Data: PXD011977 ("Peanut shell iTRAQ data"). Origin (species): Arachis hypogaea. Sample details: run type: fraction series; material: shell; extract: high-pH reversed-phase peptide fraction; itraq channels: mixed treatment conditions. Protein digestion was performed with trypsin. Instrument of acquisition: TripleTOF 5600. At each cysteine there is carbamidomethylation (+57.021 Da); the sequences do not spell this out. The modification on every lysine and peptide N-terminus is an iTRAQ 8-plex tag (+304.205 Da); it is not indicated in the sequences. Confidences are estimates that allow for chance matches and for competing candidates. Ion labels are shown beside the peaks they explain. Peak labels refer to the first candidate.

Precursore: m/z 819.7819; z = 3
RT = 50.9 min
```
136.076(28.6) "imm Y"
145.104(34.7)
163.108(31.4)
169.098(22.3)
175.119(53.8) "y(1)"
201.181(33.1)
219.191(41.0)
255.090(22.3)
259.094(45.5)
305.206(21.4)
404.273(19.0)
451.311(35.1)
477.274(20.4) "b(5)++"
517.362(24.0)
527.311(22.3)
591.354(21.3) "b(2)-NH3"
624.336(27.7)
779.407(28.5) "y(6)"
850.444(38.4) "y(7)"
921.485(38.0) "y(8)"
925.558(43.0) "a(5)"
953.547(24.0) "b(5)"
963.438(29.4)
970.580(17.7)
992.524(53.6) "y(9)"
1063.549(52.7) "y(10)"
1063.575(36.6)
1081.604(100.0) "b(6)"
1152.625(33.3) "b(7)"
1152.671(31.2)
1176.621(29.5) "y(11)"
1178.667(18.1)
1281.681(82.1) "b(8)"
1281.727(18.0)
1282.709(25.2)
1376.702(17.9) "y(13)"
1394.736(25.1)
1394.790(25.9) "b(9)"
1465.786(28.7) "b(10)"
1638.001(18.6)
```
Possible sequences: {"RFPTFQAELAAAAYQALER": 0.99}
Modifications: only the fixed ones | Molecular formula: C105[13C]7H173N30[15N]O31 | Theoretical neutral mass: 2456.3119 Da | Bond coverage: 10 of 18 | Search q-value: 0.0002 | Species: Arachis hypogaea | Measured neutral mass: 2456.324 Da | Order not shown by the fragments: R1-F5, Y14-E18